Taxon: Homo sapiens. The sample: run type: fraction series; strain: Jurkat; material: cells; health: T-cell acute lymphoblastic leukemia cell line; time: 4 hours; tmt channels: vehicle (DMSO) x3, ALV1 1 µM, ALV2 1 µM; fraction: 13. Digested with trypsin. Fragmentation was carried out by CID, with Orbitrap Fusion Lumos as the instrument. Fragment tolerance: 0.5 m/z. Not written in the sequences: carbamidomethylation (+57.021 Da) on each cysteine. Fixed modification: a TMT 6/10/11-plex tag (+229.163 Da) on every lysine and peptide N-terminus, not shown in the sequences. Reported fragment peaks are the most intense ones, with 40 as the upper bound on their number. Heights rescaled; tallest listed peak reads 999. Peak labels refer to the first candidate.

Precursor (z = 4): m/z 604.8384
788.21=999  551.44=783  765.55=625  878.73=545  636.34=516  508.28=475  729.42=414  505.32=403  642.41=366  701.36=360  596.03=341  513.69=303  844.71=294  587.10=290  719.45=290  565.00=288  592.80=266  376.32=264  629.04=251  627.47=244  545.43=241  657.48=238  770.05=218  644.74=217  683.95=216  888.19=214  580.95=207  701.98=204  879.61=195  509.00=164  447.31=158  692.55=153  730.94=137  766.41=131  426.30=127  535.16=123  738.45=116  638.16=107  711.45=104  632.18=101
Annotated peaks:
- 426.30: b2
- 505.32: y4
- 508.28: b7++
- 513.69: y13+++
- 551.44: y14+++
- 565.00: b8++
- 580.95: y10++
- 629.04: b9++
- 642.41: y5
- 657.48: b10++
- 701.36: y12++
- 711.45: y6-H2O
- 729.42: y6
- 730.94: b11++
- 765.55: b5
- 766.41: b5 isotope
- 770.05: y13++
- 788.21: b12++
- 844.71: b13++
- 878.73: b6
- 879.61: b6 isotope
- 888.19: b14++
First choice: PVPLELHIQGFNISHTQTR
Assignment confidence: confident, 99%
Competing matches: none in contention
Modifications: only the fixed ones
Theoretical neutral mass: 2415.3226 Da
Mass error: +0.8 ppm
Explained intensity: 66%
Bond coverage: 12 of 18
Protein: U5 small nuclear ribonucleoprotein 200 kDa helicase (SNRNP200, O75643)
Organism: Homo sapiens